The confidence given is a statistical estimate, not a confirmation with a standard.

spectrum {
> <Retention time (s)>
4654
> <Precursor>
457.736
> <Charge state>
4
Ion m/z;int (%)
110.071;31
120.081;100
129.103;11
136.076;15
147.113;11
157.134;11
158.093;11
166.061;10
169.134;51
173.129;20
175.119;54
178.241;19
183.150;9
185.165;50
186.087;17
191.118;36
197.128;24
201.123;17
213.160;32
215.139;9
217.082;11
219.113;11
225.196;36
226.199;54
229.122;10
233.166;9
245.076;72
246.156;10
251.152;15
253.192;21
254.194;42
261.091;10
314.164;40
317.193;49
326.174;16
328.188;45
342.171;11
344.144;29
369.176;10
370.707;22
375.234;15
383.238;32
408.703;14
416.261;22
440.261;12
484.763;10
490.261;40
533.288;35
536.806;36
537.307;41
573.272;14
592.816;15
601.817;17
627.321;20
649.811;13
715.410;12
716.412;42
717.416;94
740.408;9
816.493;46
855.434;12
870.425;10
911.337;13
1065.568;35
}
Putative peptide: FAFM(+15.99)IHPLDIHDVTR
Probability correct: 99%
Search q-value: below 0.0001
Explained peaks: imm H 110.071; imm F 120.081; y1-NH3 158.093; y1 175.119; a2 191.118; b2 219.113; y5 2+ 314.164; internal PLD 326.174; y6 2+ 370.707; y3 375.234; y8 2+ 484.763; y4 490.261; y9 2+ 533.288; y10-H2O 2+ 592.816; y10 2+ 601.817; y5 627.321; y6 740.408; y7 855.434; y9 1065.568

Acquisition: The specimen is from Moorella thermoacetica ATCC 39073. Experimental condition: strain: ATCC 39073. The peptides come from proteins digested with trypsin. These are HCD spectra acquired on Orbitrap Fusion Lumos.